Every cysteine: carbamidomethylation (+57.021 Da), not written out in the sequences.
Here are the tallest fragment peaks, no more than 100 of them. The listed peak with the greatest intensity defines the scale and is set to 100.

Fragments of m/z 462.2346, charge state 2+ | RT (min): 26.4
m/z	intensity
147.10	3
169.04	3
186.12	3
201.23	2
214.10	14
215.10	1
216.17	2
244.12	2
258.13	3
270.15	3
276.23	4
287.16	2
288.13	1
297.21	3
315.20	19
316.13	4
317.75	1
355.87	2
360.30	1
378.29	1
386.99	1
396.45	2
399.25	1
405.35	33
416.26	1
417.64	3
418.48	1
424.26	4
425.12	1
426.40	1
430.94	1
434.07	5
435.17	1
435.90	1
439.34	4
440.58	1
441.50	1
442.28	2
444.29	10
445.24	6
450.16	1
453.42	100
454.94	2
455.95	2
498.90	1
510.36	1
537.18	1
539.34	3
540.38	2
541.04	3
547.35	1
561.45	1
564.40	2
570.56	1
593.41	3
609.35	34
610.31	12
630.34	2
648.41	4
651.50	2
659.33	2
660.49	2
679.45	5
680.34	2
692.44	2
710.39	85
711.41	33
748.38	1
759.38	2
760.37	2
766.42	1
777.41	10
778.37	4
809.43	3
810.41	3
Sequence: GGVTFWEK - firm
Mods: none
Precursor mass error: -0.2 ppm
Intensity explained: 77%
Backbone bonds with an ion: 5 of 7
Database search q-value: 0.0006
Protein's organism: Eubacterium limosum
Order not fixed by the main ion series: F5-W6
Ion assignments: 147.10 y1 | 276.23 y2 | 609.35 y4 | 710.39 y5 | 809.43 y6 | 405.35 y6++ | 214.10 b3 | 315.20 b4 | 648.41 b6 | 777.41 b7 | 258.13 y2-H2O | 297.21 b4-H2O | 759.38 b7-H2O | 186.12 a3 | 444.29 b5-H2O or y3-H2O | 453.42 prec-H2O++ | 610.31 y4 isotope | 711.41 y5 isotope | 778.37 b7 isotope

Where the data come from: The sample was prepared from Eubacterium limosum. Sample details: strain: ATCC 8486; material: cells; medium: defined medium with 50 mM proline betaine; treatment: growth substrate proline betaine. Protein digestion was performed with trypsin. Measurements were performed with Orbitrap Fusion as the instrument. Low-resolution MS/MS; allow 0.5 m/z on fragment masses.